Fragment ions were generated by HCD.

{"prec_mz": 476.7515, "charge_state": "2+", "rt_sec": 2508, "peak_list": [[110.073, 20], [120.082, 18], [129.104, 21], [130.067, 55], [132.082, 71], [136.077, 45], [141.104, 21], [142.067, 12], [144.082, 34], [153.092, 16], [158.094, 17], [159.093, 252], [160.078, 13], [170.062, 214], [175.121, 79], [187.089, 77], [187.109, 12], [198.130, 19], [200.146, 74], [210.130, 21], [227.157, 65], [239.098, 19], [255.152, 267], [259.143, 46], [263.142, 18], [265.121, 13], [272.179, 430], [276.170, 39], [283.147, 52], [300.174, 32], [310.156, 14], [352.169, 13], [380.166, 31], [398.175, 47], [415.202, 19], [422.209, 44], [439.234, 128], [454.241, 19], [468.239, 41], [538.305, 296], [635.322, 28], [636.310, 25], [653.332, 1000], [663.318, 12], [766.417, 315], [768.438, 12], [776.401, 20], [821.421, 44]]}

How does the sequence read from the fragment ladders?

Neutral precursor mass: 951.488 Da, from m/z 476.7515 at charge 2+.

Start at 19.018 (water plus a proton) and follow the y series from the C-terminus:
y1 175.121: +156.103 = R
y2 276.170: +101.049 = T
y3 439.234: +163.064 = Y
y4 538.305: +99.071 = V
y5 653.332: +115.027 = D
y6 766.417: +113.085 = L/I
The last y ion falls 186.08 short of MH+, which corresponds to W

b series, reading in from the N-terminus, initial value a proton (1.007):
b2 300.174: +299.167 = maybe L/I + W; order not shown
b3 415.202: +115.028 = D

Answer: the peptide is WIDVYTR, with calculated mass 951.481 Da. The steps do not tell L from I, so the letters chosen there are not shown by the ladders.

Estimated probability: 0.99
Ion assignments: immonium Y 136.08; y1-NH3 158.09; immonium W 159.09; y1 175.12; y2-NH3 259.14; internal VY 263.14; internal YT 265.12; a2 272.18; y2 276.17; b2 300.17; b3 415.20; y3-NH3 422.21; y3 439.23; precursor-NH3²⁺ 468.24; y4 538.31; y5-H2O 635.32; y5-NH3 636.31; y5 653.33; y6 766.42